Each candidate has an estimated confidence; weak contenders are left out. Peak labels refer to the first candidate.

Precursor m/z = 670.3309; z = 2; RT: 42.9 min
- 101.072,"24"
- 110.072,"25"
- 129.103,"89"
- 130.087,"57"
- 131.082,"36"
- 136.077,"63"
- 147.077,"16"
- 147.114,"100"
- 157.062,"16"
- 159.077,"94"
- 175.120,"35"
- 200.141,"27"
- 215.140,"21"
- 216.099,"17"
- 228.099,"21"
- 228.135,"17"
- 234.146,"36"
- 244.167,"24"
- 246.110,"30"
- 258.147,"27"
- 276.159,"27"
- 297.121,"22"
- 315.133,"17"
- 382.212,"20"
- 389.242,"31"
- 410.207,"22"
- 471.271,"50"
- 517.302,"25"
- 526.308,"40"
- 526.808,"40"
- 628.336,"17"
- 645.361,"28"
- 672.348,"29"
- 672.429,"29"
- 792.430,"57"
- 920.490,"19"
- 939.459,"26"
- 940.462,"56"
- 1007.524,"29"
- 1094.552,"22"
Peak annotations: 147.114 = y1 +K, 276.159 = y2 +E, 389.242 = y3 +L, 517.302 = y4 +Q, 645.361 = y5 +Q, 792.430 = y6 +F, 920.490 = y7 +Q, 1007.524 = y8 +S, 1094.552 = y9 +S, 159.077 = b2 +TG, 246.110 = b3 +S, 129.103 = y1-H2O, 130.087 = y1-NH3, 258.147 = y2-H2O, 628.336 = y5-NH3, 228.099 = b3-H2O, 315.133 = b4-H2O, 131.082 = a2, 216.099 = internal SQ, 101.072 = Q immonium
Candidate: TGSSSQFQQLEK [very high]
Modified residues: none
Chemical formula: C56H90N16O22
Calculated mass: 1338.6416 Da
Intensity explained: 55%
Bond coverage: 10 of 11
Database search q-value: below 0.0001
Precursor neutral mass: 1338.647 Da
Residues whose order the peaks leave open: T1-G2

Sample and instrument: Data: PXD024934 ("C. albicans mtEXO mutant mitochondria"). Source organism: Candida albicans. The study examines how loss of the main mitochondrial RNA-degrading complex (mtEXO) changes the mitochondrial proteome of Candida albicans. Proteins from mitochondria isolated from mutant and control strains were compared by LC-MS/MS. Sample details: material: isolated mitochondria; extract: FASP trypsin digest. The enzyme used for digestion was trypsin. Mass spectrometer: LTQ Orbitrap Elite. Fragmentation method: HCD.